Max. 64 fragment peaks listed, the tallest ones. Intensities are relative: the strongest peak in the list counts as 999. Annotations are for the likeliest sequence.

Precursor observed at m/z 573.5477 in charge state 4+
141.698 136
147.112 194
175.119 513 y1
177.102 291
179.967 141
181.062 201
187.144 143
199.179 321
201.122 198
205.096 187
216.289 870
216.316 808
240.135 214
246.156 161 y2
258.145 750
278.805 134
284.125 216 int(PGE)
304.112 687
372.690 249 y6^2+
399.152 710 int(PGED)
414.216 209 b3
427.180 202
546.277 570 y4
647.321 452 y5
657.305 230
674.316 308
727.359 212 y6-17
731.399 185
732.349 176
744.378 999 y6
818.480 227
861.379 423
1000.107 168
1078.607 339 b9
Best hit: YLHVRPQALPGEDAPTYHAR (0.90)
Formula: C103H155N31O29
Precursor mass error: +0.4 ppm
Share of listed intensity explained: 39%
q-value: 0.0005
Protein match: E3 ubiquitin-protein ligase RNF31 (RNF31, E1BMK3)
Protein positions: 1031-1050
Measured neutral mass: 2290.162 Da

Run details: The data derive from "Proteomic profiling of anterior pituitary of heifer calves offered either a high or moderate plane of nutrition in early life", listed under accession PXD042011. The sample was sourced from Bos taurus. Recorded for this sample: material: anterior pituitary; treatment: high plane of nutrition; time: 21 weeks of age. The digest was prepared with trypsin. Spectra were acquired by HCD fragmentation; the instrument was Q Exactive HF.